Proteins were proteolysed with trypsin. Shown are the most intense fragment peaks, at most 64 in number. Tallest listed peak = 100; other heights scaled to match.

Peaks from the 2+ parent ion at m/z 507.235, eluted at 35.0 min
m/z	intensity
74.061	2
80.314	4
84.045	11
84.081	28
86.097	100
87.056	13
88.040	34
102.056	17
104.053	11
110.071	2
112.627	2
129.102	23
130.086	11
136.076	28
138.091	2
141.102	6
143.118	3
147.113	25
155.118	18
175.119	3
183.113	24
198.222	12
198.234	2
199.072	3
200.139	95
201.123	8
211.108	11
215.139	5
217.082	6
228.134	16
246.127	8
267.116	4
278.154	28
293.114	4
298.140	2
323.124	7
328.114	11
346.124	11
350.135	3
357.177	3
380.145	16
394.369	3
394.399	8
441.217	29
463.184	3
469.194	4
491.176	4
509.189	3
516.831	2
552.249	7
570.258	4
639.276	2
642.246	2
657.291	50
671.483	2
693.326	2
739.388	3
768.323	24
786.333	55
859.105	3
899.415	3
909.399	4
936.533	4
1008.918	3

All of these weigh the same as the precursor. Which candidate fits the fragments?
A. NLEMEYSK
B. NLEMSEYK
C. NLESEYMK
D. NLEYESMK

Answer: C

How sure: confident
Identified fragments: y1+ at 147.113, y2+ at 278.154, y3+ at 441.217, y4+ at 570.258, y5+ at 657.291, y6+ at 786.333, y7+ at 899.415, b2+ at 228.134, b3+ at 357.177, y1-H2O+ at 129.102, y1-NH3+ at 130.086, y4-H2O+ at 552.249, y5-H2O+ at 639.276, y6-H2O+ at 768.323, b2-NH3+ at 211.108, a1+ at 87.056, a2+ at 200.139, internal ES-H2O at 199.072, internal ES at 217.082, internal EY at 293.114, internal ESE-H2O at 328.114, internal ESE at 346.124, internal SEY at 380.145, internal ESEY at 509.189, imm(E-H2O) at 84.045, imm(K-NH3) at 84.081, imm(L/I) at 86.097, imm(E) at 102.056, imm(M) at 104.053, imm(Y) at 136.076